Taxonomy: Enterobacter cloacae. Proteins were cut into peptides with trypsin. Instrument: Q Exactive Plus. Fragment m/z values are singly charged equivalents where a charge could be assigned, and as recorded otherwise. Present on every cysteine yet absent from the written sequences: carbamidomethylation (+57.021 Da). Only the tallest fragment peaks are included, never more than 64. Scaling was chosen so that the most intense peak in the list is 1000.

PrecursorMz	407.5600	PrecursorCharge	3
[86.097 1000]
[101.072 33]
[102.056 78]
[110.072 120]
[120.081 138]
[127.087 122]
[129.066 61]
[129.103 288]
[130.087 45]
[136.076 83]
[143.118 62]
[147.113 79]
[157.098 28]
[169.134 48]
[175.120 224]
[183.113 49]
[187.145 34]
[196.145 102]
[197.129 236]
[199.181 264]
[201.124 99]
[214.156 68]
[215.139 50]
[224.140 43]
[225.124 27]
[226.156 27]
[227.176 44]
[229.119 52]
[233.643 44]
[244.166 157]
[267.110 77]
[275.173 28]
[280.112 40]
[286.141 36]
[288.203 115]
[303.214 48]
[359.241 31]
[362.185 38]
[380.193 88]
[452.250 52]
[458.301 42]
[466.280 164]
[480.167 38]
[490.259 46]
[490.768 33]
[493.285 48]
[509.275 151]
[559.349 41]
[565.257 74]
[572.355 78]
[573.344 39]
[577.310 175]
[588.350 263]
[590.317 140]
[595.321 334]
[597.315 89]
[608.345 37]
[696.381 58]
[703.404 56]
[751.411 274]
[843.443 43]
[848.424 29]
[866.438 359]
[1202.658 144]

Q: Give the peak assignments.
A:
y1 +R: 175.120
y2 +K: 303.214
y3 +Y: 466.280
y3²⁺: 233.643
y4 +E: 595.321
y6 +GV: 751.411
y7 +D: 866.438
y4-H2O: 577.310
y7-H2O: 848.424
b2-H2O: 224.140
b2-NH3: 225.124
b4-H2O: 452.250
b5-H2O: 509.275
b6-H2O: 608.345
a1: 101.072
a2: 214.156
internal GV-CO: 129.103
internal GV: 157.098
internal IL-CO: 199.181
internal LD-CO: 201.124
internal IL: 227.176
internal LD: 229.119
internal LDG: 286.141
Imm-L/I: 86.097
Imm-E: 102.056
Imm-Y: 136.076

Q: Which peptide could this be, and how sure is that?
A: QILDGVEYKR
Confidence: 99%

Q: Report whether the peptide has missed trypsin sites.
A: 1 missed, following K9.

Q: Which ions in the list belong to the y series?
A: y1, y2, y3, y4, y6 and y7.

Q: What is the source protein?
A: HTH-type transcriptional regulator KdgR (TUM16652_23670, A0ABD0BU97), residues 162 to 171 (other genes whose proteins hold it: 4).

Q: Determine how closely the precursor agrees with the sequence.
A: The theoretical value, m/z 407.5593, yields a relative error of +1.7 ppm.